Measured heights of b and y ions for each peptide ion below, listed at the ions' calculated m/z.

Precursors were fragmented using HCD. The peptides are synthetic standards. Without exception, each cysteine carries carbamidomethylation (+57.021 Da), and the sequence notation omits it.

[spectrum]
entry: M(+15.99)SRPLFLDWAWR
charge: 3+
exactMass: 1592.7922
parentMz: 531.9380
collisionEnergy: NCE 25
mz=175.119 ab=5.0 annotation=y1+
mz=301.160 ab=7.0 annotation=b5++
mz=309.661 ab=14.0 annotation=y4++
mz=361.198 ab=26.0 annotation=y2+
mz=367.174 ab=7.0 annotation=y5++
mz=374.694 ab=23.0 annotation=b6++
mz=391.176 ab=4.0 annotation=b3+
mz=423.716 ab=6.0 annotation=y6++
mz=431.236 ab=14.0 annotation=b7++
mz=432.235 ab=55.0 annotation=y3+
mz=488.750 ab=19.0 annotation=b8++
mz=497.251 ab=2.0 annotation=y7++
mz=581.789 ab=6.0 annotation=b9++
mz=601.313 ab=40.0 annotation=b5+
mz=602.319 ab=10.0 annotation=y9++
mz=617.308 ab=3.0 annotation=b10++
mz=618.315 ab=60.0 annotation=y4+
mz=680.370 ab=1.0 annotation=y10++
mz=723.886 ab=5.0 annotation=y11++
mz=733.342 ab=100.0 annotation=y5+
mz=748.381 ab=85.0 annotation=b6+
mz=846.426 ab=24.0 annotation=y6+
mz=861.465 ab=13.0 annotation=b7+
mz=976.492 ab=30.0 annotation=b8+
mz=993.494 ab=4.0 annotation=y7+

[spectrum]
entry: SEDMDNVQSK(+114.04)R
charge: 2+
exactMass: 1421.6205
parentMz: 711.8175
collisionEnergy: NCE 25
mz=175.119 ab=18.0 annotation=y1+
mz=217.082 ab=26.0 annotation=b2+
mz=332.109 ab=64.0 annotation=b3+
mz=417.257 ab=9.0 annotation=y2+
mz=463.149 ab=6.0 annotation=b4+
mz=504.289 ab=54.0 annotation=y3+
mz=546.267 ab=18.0 annotation=y8++
mz=578.176 ab=21.0 annotation=b5+
mz=603.780 ab=65.0 annotation=y9++
mz=632.347 ab=100.0 annotation=y4+
mz=692.219 ab=11.0 annotation=b6+
mz=731.416 ab=22.0 annotation=y5+
mz=791.288 ab=26.0 annotation=b7+
mz=845.459 ab=39.0 annotation=y6+
mz=960.486 ab=68.0 annotation=y7+
mz=1091.526 ab=21.0 annotation=y8+
mz=1206.553 ab=31.0 annotation=y9+
mz=1248.516 ab=7.0 annotation=b10+

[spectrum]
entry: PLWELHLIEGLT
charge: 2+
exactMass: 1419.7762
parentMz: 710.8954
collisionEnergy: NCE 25
mz=120.066 ab=14.0 annotation=y1+
mz=211.144 ab=19.0 annotation=b2+
mz=233.150 ab=6.0 annotation=y2+
mz=290.171 ab=3.0 annotation=y3+
mz=388.708 ab=3.0 annotation=b6++
mz=397.223 ab=3.0 annotation=b3+
mz=419.214 ab=13.0 annotation=y4+
mz=445.250 ab=9.0 annotation=b7++
mz=501.792 ab=9.0 annotation=b8++
mz=526.266 ab=5.0 annotation=b4+
mz=566.313 ab=19.0 annotation=b9++
mz=594.824 ab=100.0 annotation=b10++
mz=639.350 ab=4.0 annotation=b5+
mz=651.366 ab=34.0 annotation=b11++
mz=776.409 ab=7.0 annotation=b6+
mz=782.441 ab=5.0 annotation=y7+
mz=889.493 ab=12.0 annotation=b7+
mz=1002.577 ab=25.0 annotation=b8+
mz=1024.567 ab=4.0 annotation=y9+
mz=1131.620 ab=12.0 annotation=b9+
mz=1188.641 ab=31.0 annotation=b10+
mz=1210.647 ab=19.0 annotation=y10+
mz=1301.725 ab=7.0 annotation=b11+

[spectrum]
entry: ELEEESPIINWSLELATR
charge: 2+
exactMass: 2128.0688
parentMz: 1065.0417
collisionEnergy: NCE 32
mz=175.119 ab=7.0 annotation=y1+
mz=243.134 ab=18.0 annotation=b2+
mz=276.167 ab=8.0 annotation=y2+
mz=347.204 ab=12.0 annotation=y3+
mz=372.177 ab=11.0 annotation=b3+
mz=460.288 ab=14.0 annotation=y4+
mz=501.219 ab=8.0 annotation=b4+
mz=589.330 ab=11.0 annotation=y5+
mz=630.262 ab=3.0 annotation=b5+
mz=702.414 ab=8.0 annotation=y6+
mz=706.898 ab=6.0 annotation=y12++
mz=717.294 ab=4.0 annotation=b6+
mz=750.414 ab=2.0 annotation=y13++
mz=789.446 ab=28.0 annotation=y7+
mz=927.431 ab=3.0 annotation=b8+
mz=975.526 ab=25.0 annotation=y8+
mz=1040.515 ab=2.0 annotation=b9+
mz=1089.569 ab=59.0 annotation=y9+
mz=1154.558 ab=2.0 annotation=b10+
mz=1202.653 ab=39.0 annotation=y10+
mz=1315.737 ab=8.0 annotation=y11+
mz=1412.790 ab=100.0 annotation=y12+
mz=1499.822 ab=42.0 annotation=y13+
mz=1628.864 ab=11.0 annotation=y14+
mz=1757.907 ab=6.0 annotation=y15+

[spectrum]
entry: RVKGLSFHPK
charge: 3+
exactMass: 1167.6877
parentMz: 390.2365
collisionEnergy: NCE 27
mz=147.113 ab=13.0 annotation=y1+
mz=221.150 ab=4.0 annotation=b4++
mz=244.166 ab=56.0 annotation=y2+
mz=256.177 ab=5.0 annotation=b2+
mz=277.692 ab=12.0 annotation=b5++
mz=308.166 ab=5.0 annotation=y5++
mz=321.208 ab=2.0 annotation=b6++
mz=364.708 ab=2.0 annotation=y6++
mz=381.224 ab=7.0 annotation=y3+
mz=384.272 ab=12.0 annotation=b3+
mz=393.219 ab=2.0 annotation=y7++
mz=394.742 ab=1.0 annotation=b7++
mz=441.293 ab=11.0 annotation=b4+
mz=457.266 ab=2.0 annotation=y8++
mz=463.272 ab=100.0 annotation=b8++
mz=511.798 ab=3.0 annotation=b9++
mz=528.293 ab=10.0 annotation=y4+
mz=554.377 ab=4.0 annotation=b5+
mz=615.325 ab=44.0 annotation=y5+
mz=641.409 ab=2.0 annotation=b6+
mz=728.409 ab=2.0 annotation=y6+
mz=785.430 ab=6.0 annotation=y7+
mz=788.478 ab=8.0 annotation=b7+
mz=925.537 ab=2.0 annotation=b8+

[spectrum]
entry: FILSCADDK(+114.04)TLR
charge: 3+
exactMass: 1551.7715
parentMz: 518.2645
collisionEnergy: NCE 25
mz=175.119 ab=3.0 annotation=y1+
mz=261.160 ab=24.0 annotation=b2+
mz=373.711 ab=2.0 annotation=y5++
mz=374.244 ab=3.0 annotation=b3+
mz=389.251 ab=4.0 annotation=y3+
mz=431.225 ab=4.0 annotation=y6++
mz=466.743 ab=2.0 annotation=y7++
mz=546.759 ab=25.0 annotation=y8++
mz=590.275 ab=40.0 annotation=y9++
mz=631.389 ab=5.0 annotation=y4+
mz=646.817 ab=100.0 annotation=y10++
mz=703.359 ab=10.0 annotation=y11++
mz=746.416 ab=5.0 annotation=y5+
mz=807.371 ab=1.0 annotation=b7+
mz=861.442 ab=20.0 annotation=y6+
mz=932.480 ab=14.0 annotation=y7+
mz=1092.510 ab=5.0 annotation=y8+
mz=1179.542 ab=3.0 annotation=y9+

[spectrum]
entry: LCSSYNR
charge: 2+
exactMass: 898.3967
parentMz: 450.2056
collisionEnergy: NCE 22
mz=175.119 ab=2.0 annotation=y1+
mz=274.122 ab=40.0 annotation=b2+
mz=289.162 ab=1.0 annotation=y2+
mz=361.154 ab=3.0 annotation=b3+
mz=393.664 ab=26.0 annotation=y6++
mz=452.225 ab=5.0 annotation=y3+
mz=539.257 ab=11.0 annotation=y4+
mz=626.289 ab=100.0 annotation=y5+
mz=786.320 ab=21.0 annotation=y6+

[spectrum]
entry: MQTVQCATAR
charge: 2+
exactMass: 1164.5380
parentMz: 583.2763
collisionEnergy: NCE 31
mz=175.119 ab=6.0 annotation=y1+
mz=246.156 ab=4.0 annotation=y2+
mz=260.106 ab=35.0 annotation=b2+
mz=347.204 ab=7.0 annotation=y3+
mz=353.669 ab=3.0 annotation=y6++
mz=361.154 ab=14.0 annotation=b3+
mz=418.241 ab=9.0 annotation=y4+
mz=578.271 ab=32.0 annotation=y5+
mz=706.330 ab=44.0 annotation=y6+
mz=805.398 ab=34.0 annotation=y7+
mz=906.446 ab=100.0 annotation=y8+
mz=1034.505 ab=6.0 annotation=y9+